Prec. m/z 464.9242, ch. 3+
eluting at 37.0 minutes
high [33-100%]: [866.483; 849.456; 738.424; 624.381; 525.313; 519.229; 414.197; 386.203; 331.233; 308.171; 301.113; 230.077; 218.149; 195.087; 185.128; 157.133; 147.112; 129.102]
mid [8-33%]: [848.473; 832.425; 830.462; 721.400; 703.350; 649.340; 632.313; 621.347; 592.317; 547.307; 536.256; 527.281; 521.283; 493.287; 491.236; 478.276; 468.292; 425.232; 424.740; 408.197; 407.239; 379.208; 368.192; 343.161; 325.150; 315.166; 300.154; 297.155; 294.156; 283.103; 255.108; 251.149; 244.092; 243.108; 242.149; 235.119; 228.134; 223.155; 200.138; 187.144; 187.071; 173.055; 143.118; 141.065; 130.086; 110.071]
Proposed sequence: IADGGIQNVGHIAK (99%)
PTMs: none
Monoisotopic mass: 1391.7521 Da
Precursor mass error: -1.0 ppm
Backbone bonds with an ion: 11 of 13
Source protein: Inosine-5'-monophosphate dehydrogenase 2 (IMPDH2, P12268)
Protein positions: 362-375
Observed mass: 1391.751 Da
Order taken from the database: I1-A2
Peak labels: 110.071 H immonium, 129.102 y1-H2O, 130.086 y1-NH3, 147.112 y1, 157.133 a2, 173.055 int DG, 185.128 b2, 187.071 int AD, 195.087 int GH, 200.138 y2-H2O, 218.149 y2, 223.155 int HI-CO, 228.134 int GGI, 230.077 int DGG, 242.149 int IQ, 243.108 int QN, 244.092 int ADG, 251.149 int HI, 294.156 int VGH, 300.154 b3, 301.113 int ADGG, 308.171 int GHI, 331.233 y3, 343.161 int DGGI, 379.208 int GHIA, 386.203 a5, 407.239 int VGHI, 408.197 int NVGH, 414.197 b5, 425.232 y8-NH3++, 468.292 y4, 525.313 y5, 527.281 b6, 547.307 y11++, 624.381 y6, 721.400 y7-NH3, 738.424 y7, 849.456 y8-NH3, 866.483 y8

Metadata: Organism(s): Homo sapiens. Frag. method: HCD.